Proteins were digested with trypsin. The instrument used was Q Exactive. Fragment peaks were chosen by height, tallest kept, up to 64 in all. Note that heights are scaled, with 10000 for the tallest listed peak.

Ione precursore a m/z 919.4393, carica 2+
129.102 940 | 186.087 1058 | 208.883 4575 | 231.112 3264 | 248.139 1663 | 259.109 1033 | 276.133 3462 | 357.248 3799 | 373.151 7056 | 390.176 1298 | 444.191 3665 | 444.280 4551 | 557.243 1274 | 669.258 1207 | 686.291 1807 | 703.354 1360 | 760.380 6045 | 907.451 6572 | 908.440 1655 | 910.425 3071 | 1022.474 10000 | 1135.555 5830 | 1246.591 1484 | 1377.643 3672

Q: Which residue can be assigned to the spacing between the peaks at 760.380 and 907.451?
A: A difference of 147.071 is observed; it matches phenylalanine (F), residue mass 147.068.

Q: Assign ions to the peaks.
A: 1022.474 -> y10, 373.151 -> b3-NH3, 907.451 -> y9, 760.380 -> y8, 1135.555 -> y11, 444.280 -> y4, 357.248 -> y3, 444.191 -> b4-NH3, 276.133 -> b2, 910.425 -> precursor-H2O²⁺, 686.291 -> b6-NH3, 248.139 -> a2, 1246.591 -> y12-NH3, 703.354 -> y7, 390.176 -> b3, 557.243 -> b5-H2O, 186.087 -> int NA, 259.109 -> b2-NH3, 129.102 -> y1-H2O

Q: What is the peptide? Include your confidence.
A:
#1 QFNANQIDFGGSDSPIK (99%)

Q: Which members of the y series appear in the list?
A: y3, y4, y7, y8, y9, y10 and y11.

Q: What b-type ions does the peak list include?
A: b2 and b3.